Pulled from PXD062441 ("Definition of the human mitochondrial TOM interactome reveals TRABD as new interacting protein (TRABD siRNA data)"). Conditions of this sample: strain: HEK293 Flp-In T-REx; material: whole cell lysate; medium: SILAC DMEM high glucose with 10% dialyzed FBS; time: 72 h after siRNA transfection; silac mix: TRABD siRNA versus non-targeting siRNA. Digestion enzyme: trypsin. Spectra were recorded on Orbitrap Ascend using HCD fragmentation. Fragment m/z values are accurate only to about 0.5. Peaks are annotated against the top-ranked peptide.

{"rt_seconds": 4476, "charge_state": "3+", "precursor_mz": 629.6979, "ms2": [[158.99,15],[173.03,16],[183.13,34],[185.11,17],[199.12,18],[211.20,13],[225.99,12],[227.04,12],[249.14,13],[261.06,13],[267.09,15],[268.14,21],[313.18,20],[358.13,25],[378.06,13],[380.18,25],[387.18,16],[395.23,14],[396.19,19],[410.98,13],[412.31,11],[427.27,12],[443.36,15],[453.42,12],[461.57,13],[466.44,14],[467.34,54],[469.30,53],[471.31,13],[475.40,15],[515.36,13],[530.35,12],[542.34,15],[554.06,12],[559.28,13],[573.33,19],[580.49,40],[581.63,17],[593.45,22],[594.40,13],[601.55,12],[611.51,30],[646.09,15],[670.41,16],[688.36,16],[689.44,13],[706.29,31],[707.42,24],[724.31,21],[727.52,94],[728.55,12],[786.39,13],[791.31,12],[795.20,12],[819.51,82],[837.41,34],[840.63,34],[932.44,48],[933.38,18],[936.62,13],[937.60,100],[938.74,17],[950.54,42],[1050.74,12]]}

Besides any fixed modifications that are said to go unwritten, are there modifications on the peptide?
Yes. On the peptide: a heavy SILAC label on K16.

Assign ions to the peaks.
b2-NH3 (227.04); y2 (268.14); y3 (396.19); y4 (467.34); y8^2 (469.30); b9-H2O^2 or y13^3 (515.36); a5 (559.28); y5 (580.49); y5+i (581.63); b6-H2O (706.29); b6 (724.31); y6 (727.52); y6+i (728.55); b7-H2O (819.51); b7 (837.41); y7 (840.63); y8 (937.60); y8+i (938.74); b8 (950.54); y9 (1050.74)

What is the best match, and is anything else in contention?
ENTIEHLLPLFLAQLK[+8.0142]
Certainty: very strong

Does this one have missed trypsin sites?
The peptide contains none.

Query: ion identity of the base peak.
Ion y8 is the peak at m/z 937.60: the last 8 residues (PLFLAQLK), charge 1+.

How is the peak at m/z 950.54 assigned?
You are looking at b8 at m/z 950.54, which corresponds to the first 8 residues (ENTIEHLL), charge 1+.

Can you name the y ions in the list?
y2, y3, y4, y5, y6, y7, y8 and y9.